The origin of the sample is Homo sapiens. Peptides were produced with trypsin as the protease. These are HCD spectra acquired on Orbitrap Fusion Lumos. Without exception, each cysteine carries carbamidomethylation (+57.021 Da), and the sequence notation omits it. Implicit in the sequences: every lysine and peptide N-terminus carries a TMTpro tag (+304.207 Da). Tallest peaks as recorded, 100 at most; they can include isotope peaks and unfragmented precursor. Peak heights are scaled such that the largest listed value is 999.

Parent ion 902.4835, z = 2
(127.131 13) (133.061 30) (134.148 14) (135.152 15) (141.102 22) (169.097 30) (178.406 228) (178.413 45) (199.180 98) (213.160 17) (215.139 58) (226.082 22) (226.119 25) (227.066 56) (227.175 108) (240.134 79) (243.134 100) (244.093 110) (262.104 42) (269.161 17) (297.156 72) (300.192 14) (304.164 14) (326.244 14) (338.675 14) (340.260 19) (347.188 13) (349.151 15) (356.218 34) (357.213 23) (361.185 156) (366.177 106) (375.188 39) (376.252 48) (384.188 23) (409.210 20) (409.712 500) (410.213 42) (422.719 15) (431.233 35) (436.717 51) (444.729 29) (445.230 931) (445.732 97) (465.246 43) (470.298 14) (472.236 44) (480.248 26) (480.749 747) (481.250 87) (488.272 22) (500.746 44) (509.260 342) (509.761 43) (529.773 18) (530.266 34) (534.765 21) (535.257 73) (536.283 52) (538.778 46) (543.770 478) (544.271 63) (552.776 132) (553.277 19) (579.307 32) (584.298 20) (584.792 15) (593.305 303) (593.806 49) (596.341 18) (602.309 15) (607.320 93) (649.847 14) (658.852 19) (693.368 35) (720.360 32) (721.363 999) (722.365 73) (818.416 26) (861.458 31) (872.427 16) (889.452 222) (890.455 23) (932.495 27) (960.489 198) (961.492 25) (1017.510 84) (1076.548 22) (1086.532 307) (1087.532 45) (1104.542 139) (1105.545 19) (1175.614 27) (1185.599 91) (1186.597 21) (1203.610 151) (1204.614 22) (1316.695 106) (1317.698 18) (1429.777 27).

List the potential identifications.
ACANPAAGSVILLEN
Reliability: secure

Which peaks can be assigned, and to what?
127.131 is reporter ion; 134.148 is reporter ion; 135.152 is reporter ion; 240.134 is int(PAA); 244.093 is y2-H2O; 262.104 is y2; 297.156 is int(PAAG); 300.192 is int(SVI); 326.244 is int(VIL); 340.260 is int(ILL); 356.218 is int(LLE); 357.213 is int(GSVI); 375.188 is y3; 376.252 is b1; 384.188 is int(PAAGS); 488.272 is y4; 536.283 is b2; 607.320 is b3; 693.368 is a4; 721.363 is b4; 722.365 is b4 iso1; 818.416 is b5; 861.458 is a6; 872.427 is b6-NH3; 889.452 is b6; 890.455 is b6 iso1; 932.495 is a7; 960.489 is b7; 961.492 is b7 iso1; 1017.510 is b8; 1076.548 is a9; 1086.532 is b9-H2O; 1087.532 is b9-H2O iso1; 1104.542 is b9; 1105.545 is b9 iso1; 1175.614 is a10; 1185.599 is b10-H2O; 1186.597 is b10-H2O iso1; 1203.610 is b10; 1204.614 is b10 iso1; 1316.695 is b11; 1317.698 is b11 iso1; 1429.777 is b12

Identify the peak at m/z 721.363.
The peak at m/z 721.363 is assigned to b4, which represents the first 4 residues (ACAN), charge 1+.

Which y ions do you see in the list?
y2, y3 and y4.

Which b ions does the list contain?
b1, b2, b3, b4, b5, b6, b7, b8, b9, b10, b11 and b12.

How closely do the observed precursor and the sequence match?
That is an error of +0.2 ppm, since the calculated m/z is 902.4833.